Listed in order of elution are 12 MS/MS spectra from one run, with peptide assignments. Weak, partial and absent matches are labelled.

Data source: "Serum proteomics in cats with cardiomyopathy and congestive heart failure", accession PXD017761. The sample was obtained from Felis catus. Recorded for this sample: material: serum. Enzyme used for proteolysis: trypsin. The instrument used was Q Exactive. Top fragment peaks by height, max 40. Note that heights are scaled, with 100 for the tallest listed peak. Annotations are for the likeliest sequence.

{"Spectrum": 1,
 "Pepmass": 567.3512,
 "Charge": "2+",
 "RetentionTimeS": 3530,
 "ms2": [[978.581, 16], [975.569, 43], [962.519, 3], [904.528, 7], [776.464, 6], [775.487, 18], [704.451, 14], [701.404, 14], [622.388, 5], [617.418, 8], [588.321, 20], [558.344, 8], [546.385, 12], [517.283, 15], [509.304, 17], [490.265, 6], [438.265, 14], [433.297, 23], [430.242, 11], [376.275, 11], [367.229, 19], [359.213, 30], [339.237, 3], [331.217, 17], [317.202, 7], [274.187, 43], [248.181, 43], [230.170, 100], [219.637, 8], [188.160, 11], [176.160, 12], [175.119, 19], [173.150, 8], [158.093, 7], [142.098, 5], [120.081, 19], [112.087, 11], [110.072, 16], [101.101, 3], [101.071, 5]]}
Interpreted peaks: 376.275: y1 +K[+229.1629]; 433.297: y2 +G; 546.385: y3 +L; 617.418: y4 +A; 704.451: y5 +S; 775.487: y6 +A; 359.213: b1 +[+229.1629]-E; 517.283: b3 +AS; 588.321: b4 +A; 701.404: b5 +L; 331.217: a1; 558.344: precursor-H2O++; 230.170: whole tag
Proposed sequence: [+229.1629]-EASALGK[+229.1629], 99%
Chemical formula: C44[13C]8H90N10[15N]2O15; Share of listed intensity explained: 44%

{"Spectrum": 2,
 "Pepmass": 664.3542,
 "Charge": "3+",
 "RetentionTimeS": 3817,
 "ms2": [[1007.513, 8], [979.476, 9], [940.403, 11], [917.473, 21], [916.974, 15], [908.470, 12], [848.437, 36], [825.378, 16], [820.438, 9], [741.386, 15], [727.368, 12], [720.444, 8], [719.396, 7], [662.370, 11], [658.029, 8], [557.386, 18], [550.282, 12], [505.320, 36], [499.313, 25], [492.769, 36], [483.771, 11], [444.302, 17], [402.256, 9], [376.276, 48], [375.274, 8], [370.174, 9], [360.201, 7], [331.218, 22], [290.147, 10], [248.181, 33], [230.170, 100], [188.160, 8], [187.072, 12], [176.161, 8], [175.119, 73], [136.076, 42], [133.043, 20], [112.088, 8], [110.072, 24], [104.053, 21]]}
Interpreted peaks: 175.119: y1 +R; 741.386: y7; 492.769: y9++ +SR; 550.282: y10++ +N[+0.9840]; 331.218: b1 +[+229.1629]-T; 444.302: b2 +I; 557.386: b3 +I; 720.444: b4 +Y; 1007.513: b7 +GDN[+0.9840]; 112.088: Imm-R-NH3; 136.076: Imm-Y; 230.170: whole tag
Proposed sequence: [+229.1629]-TIIYGDN[+0.9840]SRPSGVPER, 99%
Chemical formula: C83[13C]4H140N23[15N]O29; Share of listed intensity explained: 44%

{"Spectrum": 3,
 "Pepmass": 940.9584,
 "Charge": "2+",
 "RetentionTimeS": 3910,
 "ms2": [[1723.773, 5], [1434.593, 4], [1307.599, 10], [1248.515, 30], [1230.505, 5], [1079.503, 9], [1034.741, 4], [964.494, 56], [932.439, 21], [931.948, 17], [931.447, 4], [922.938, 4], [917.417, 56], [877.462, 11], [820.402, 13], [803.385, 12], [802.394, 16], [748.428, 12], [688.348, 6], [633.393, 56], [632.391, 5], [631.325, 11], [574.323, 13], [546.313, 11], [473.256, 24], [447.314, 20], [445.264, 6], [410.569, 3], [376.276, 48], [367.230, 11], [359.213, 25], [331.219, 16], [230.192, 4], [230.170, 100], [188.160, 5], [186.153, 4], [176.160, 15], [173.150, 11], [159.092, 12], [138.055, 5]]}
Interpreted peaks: 376.276: y1 +K[+229.1629]; 447.314: y2 +A; 633.393: y3 +W; 877.462: y5 +ED; 964.494: y6 +S; 1307.599: y10; 359.213: b1 +[+229.1629]-E; 473.256: b2 +N; 631.325: b4 +TG; 688.348: b5 +G; 802.394: b6 +N; 917.417: b7 +N[+0.9840]; 1248.515: b10 +SED; 1434.593: b11 +W; 1230.505: b10-H2O; 331.219: a1; 445.264: a2; 546.313: a3; 931.948: precursor-H2O++; 932.439: precursor-NH3++; 159.092: Imm-W; 230.170: whole tag
Proposed sequence: [+229.1629]-ENTGGNN[+0.9840]SEDWAK[+229.1629], 99%
Chemical formula: C73[13C]8H123N19[15N]2O30; Share of listed intensity explained: 80%; Protein's organism: Felis catus

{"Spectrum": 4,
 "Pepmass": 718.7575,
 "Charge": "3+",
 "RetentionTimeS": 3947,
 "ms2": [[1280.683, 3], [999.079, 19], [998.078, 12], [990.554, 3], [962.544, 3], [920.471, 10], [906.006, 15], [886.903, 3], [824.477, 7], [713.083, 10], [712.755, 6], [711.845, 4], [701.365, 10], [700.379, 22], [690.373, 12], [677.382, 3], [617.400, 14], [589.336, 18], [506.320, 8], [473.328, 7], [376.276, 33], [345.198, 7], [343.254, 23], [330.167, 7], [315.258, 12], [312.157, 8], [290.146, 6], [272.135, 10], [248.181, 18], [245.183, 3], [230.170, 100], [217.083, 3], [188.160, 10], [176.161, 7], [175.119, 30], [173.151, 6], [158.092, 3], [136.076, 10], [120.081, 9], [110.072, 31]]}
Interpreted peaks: 376.276: y1 +K[+229.1629]; 617.400: y7++; 824.477: y11++; 906.006: y12++ +Y; 343.254: b1 +[+229.1629]-I; 506.320: b2 +Y; 677.382: b4 +GN; 920.471: b6 +QD; 315.258: a1; 712.755: precursor-NH3+++; 136.076: Imm-Y; 230.170: whole tag; 713.083: precursor-NH3+++ M+1
Proposed sequence: [+229.1629]-IYGNQDTSAQLK[+229.1629]K[+229.1629] with an M+1 precursor, 80%; alternatively none of these, 20%

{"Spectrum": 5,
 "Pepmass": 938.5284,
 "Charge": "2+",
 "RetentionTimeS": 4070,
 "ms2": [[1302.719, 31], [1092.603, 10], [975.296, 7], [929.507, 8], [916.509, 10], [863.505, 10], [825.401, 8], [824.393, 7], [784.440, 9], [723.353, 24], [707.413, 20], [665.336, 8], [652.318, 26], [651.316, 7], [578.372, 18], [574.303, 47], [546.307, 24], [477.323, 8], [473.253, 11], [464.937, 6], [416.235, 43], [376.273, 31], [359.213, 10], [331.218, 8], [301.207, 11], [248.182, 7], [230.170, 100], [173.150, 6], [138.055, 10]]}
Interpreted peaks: 376.273: y1 +K[+229.1629]; 477.323: y2 +T; 578.372: y3 +T; 707.413: y4 +E; 863.505: y6 +GV; 1092.603: y8 +TQ; 301.207: b1 +[+229.1629]-A; 416.235: b2 +D; 473.253: b3 +G; 574.303: b4 +T; 784.440: b6 +PI; 546.307: a4; 929.507: precursor-H2O++; 230.170: whole tag
Proposed sequence: [+229.1629]-ADGTPITQGVETTK[+229.1629], 99%
Chemical formula: C75[13C]8H140N18[15N]2O28; Share of listed intensity explained: 66%

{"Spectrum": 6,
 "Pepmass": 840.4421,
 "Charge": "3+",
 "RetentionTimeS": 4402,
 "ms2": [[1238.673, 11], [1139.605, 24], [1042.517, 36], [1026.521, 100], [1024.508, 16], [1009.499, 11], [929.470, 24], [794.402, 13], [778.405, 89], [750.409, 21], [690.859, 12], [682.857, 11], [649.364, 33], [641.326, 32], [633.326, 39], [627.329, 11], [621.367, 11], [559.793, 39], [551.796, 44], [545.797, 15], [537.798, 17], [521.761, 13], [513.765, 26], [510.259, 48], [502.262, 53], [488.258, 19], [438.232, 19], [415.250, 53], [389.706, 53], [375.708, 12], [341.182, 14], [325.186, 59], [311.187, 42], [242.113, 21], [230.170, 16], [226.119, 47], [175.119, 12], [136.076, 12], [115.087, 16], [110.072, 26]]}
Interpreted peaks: no ion series assigned
Proposed sequence: no reliable match

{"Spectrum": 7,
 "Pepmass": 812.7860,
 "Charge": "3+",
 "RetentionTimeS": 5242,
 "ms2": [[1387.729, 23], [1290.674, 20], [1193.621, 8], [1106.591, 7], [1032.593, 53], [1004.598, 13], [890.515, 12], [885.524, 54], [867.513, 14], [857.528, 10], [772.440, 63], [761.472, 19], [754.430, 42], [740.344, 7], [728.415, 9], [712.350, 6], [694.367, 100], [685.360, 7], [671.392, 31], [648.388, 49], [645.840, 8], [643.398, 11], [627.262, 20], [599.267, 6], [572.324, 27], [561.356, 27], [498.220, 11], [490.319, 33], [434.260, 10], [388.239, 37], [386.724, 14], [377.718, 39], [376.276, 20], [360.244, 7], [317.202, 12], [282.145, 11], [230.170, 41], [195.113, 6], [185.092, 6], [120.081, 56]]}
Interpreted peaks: 376.276: y1 +K[+229.1629]; 728.415: y10++; 317.202: b1 +[+229.1629]-S; 388.239: b2 +A; 572.324: b4 +SP; 360.244: a2; 120.081: Imm-F; 230.170: whole tag
Proposed sequence: [+229.1629]-SASPHRNAYRTEFQALK[+229.1629] with an M+2 precursor, 80%; alternatively none of these, 20%

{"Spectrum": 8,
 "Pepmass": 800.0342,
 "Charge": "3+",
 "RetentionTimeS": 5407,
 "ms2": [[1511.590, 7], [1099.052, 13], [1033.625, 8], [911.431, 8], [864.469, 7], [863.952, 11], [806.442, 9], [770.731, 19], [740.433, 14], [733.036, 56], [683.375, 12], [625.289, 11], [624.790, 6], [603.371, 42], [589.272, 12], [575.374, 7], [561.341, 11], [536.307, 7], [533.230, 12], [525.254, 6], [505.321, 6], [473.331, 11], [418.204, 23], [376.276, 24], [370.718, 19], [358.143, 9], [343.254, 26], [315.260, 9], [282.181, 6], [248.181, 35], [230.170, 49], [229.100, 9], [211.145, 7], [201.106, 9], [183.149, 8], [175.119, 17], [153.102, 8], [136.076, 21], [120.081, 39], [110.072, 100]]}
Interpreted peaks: 175.119: y1 +R; 418.204: y3 +QD; 533.230: y4 +N[+0.9840]; 1511.590: y12; 343.254: b1 +[+229.1629]-I; 603.371: b3 +PY; 740.433: b4 +H; 370.718: b4++; 315.260: a1; 575.374: a3; 201.106: internal PM-CO; 229.100: internal PM; 358.143: internal PME; 110.072: Imm-H; 120.081: Imm-F; 136.076: Imm-Y; 230.170: whole tag
Proposed sequence: [+229.1629]-IPYHFPMEFTEEDN[+0.9840]QDR, 85%; alternatively none of these, 15%
Chemical formula: C104[13C]4H153N24[15N]O35S; Share of listed intensity explained: 58%; Protein's organism: Felis catus

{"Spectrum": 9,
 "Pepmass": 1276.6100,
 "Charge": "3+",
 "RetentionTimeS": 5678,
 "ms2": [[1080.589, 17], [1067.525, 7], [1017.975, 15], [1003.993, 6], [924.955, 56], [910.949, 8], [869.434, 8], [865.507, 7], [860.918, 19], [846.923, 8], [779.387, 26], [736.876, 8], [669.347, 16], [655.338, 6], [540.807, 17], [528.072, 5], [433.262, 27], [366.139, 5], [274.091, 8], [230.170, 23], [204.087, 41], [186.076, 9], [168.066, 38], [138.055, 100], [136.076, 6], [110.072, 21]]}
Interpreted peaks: 865.507: b3 +[+229.1629]-YK[+229.1629]D; 433.262: b3++; 1080.589: b5 +QS; 540.807: b5++; 669.347: b7++ +PC[+57.0215]; 779.387: b9++ +YG; 860.918: b10++ +Y; 924.955: b11++ +Q; 1017.975: b12++ +W; 1067.525: b13++ +V; 110.072: Imm-H; 136.076: Imm-Y; 230.170: whole tag
Proposed sequence: [+229.1629]-YK[+229.1629]DQSPC[+57.0215]YGYQWVSAENEEAYHTANLVF, 90%
Chemical formula: C168[13C]8H249N39[15N]2O53S; Share of listed intensity explained: 51%; Protein's organism: Felis catus

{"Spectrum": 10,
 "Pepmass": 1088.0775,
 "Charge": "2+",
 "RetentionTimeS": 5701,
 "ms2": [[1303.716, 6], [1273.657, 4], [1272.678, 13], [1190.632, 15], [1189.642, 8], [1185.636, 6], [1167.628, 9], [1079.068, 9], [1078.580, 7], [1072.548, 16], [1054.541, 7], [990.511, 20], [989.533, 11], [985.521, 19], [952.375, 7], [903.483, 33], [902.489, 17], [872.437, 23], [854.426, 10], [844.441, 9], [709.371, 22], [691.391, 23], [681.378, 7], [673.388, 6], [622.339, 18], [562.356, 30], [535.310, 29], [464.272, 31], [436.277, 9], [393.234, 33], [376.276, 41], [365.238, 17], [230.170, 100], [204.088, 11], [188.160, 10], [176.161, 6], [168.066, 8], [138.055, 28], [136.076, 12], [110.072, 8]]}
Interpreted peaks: 376.276: y1 +K[+229.1629]; 562.356: y2 +W; 691.391: y3 +E; 903.483: y5 +PN[+0.9840]; 990.511: y6 +S; 1190.632: y8 +SL; 1303.716: y9 +L; 393.234: b1 +[+229.1629]-Y; 464.272: b2 +A; 535.310: b3 +A; 622.339: b4 +S; 709.371: b5 +S; 872.437: b6 +Y; 985.521: b7 +L; 1072.548: b8 +S; 1185.636: b9 +L; 1272.678: b10 +S; 673.388: y3-H2O; 854.426: b6-H2O; 1054.541: b8-H2O; 1167.628: b9-H2O; 365.238: a1; 436.277: a2; 681.378: a5; 844.441: a6; 1079.068: precursor-H2O++; 136.076: Imm-Y; 230.170: whole tag
Proposed sequence: [+229.1629]-YAASSYLSLSPN[+0.9840]EWK[+229.1629], 98%
Chemical formula: C95[13C]8H153N19[15N]2O30; Share of listed intensity explained: 82%

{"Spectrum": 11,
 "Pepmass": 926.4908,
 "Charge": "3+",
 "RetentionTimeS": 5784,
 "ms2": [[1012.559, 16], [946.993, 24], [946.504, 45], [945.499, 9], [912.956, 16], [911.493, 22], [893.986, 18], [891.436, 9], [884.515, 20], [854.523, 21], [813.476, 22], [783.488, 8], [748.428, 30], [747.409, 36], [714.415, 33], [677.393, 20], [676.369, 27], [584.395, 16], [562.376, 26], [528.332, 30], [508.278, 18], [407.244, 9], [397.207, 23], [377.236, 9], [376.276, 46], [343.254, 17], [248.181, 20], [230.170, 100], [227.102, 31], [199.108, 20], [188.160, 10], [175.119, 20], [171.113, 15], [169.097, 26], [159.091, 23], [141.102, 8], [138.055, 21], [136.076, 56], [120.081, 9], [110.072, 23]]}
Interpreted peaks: 376.276: y1 +K[+229.1629]; 562.376: y3 +SV; 677.393: y4 +D; 748.428: y5 +A; 911.493: y6 +Y; 528.332: b3 +[+229.1629]-GLQ; 714.415: b4 +W; 813.476: b5 +V; 136.076: Imm-Y; 159.091: Imm-W; 230.170: whole tag
Proposed sequence: [+229.1629]-GLQWVSGISYDGTNTGYADSVK[+229.1629] with an M+1 precursor, 80%; alternatively [+229.1629]-GLQWVSGISYDGTN[+0.9840]TGYADSVK[+229.1629], 5%
Protein's organism: Felis catus

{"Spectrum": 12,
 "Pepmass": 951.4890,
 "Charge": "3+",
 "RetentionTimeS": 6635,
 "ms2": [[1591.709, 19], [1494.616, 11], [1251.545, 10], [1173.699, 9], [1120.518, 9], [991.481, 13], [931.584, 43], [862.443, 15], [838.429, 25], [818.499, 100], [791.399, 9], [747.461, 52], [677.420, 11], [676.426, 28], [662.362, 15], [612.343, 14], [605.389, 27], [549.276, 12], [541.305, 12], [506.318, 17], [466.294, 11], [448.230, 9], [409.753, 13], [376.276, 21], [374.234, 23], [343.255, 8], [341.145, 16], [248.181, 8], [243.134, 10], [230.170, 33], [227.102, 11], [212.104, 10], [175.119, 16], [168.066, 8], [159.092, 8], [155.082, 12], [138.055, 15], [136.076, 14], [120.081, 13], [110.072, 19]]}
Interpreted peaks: 175.119: y1 +R; 448.230: y3 +SW; 549.276: y4 +T; 662.362: y5 +L; 791.399: y6 +E; 862.443: y7 +A; 991.481: y8 +E; 1120.518: y9 +E; 1591.709: y14; 343.255: b1 +[+229.1629]-L; 506.318: b2 +Y; 605.389: b3 +V; 676.426: b4 +A; 747.461: b5 +A; 818.499: b6 +A; 931.584: b7 +I; 1173.699: b9 +IE; 155.082: internal PG; 212.104: internal PGG; 243.134: internal IE; 341.145: internal PGGE; 136.076: Imm-Y; 159.092: Imm-W; 230.170: whole tag
Proposed sequence: [+229.1629]-LYVAAAIIESPGGEMEEAELTSWR with an M+1 precursor, 99%
Chemical formula: C124[13C]4H200N29[15N]O41S; Share of listed intensity explained: 69%; Protein's organism: Felis catus